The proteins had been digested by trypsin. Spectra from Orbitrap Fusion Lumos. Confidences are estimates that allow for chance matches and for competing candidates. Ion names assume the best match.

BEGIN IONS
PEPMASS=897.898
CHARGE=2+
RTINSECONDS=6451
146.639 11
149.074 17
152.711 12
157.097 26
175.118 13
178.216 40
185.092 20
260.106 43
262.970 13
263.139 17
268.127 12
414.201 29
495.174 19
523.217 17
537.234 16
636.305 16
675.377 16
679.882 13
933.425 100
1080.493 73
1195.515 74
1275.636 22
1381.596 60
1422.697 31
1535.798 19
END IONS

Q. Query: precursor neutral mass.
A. That works out to 1793.781 Da: (m/z − 1.00728) × 2.

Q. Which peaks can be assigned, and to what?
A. a2 (157.097), y1 (175.118), b2 (185.092), b3-H2O (268.127), b4 (414.201), y3 (495.174), y7 (933.425), y8 (1080.493), y9 (1195.515), y10 (1381.596)

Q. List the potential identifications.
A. SPTQWDFPVELC[Carbamidomethyl]C[Carbamidomethyl]R
Posterior probability: 99%
Next best: none close

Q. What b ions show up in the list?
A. b2 and b4.

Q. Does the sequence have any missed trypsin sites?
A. Missed sites: 0.

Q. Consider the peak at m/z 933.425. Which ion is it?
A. m/z 933.425 is assigned as y7, that is, the last 7 residues (PVELCCR), charge 1+.